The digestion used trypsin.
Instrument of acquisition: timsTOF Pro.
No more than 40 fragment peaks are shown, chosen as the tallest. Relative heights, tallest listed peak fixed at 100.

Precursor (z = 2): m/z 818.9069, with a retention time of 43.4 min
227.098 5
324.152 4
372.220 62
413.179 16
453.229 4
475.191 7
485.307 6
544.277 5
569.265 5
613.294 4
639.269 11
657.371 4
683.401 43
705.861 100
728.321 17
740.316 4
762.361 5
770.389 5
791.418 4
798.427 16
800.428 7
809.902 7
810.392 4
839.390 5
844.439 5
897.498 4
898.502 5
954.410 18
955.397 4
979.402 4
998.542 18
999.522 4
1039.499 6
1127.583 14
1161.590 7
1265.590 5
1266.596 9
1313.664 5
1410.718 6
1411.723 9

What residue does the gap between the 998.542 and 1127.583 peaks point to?
The observed gap, 129.041, agrees with the residue mass of glutamate (E), 129.043.

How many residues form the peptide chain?
The peptide is 14 residues long.

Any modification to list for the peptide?
None.

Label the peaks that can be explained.
ion	m/z
b2	227.098
b3	324.152
y3	372.220
internal EPW	413.179
y4	485.307
internal PWETV	613.294
b5	639.269
y6	683.401
y12++	705.861
internal PWETVD	728.321
b6	740.316
y13++	770.389
y7	798.427
p-H2O++	809.902
p-NH3++	810.392
b7	839.390
y8	897.498
b8	954.410
y9	998.542
y10	1127.583
b11	1265.590
y11	1313.664
y12	1410.718
y12 isotope	1411.723

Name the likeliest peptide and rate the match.
PEPWETVDPTIPQK
Posterior probability: 0.99

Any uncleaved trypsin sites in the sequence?
None.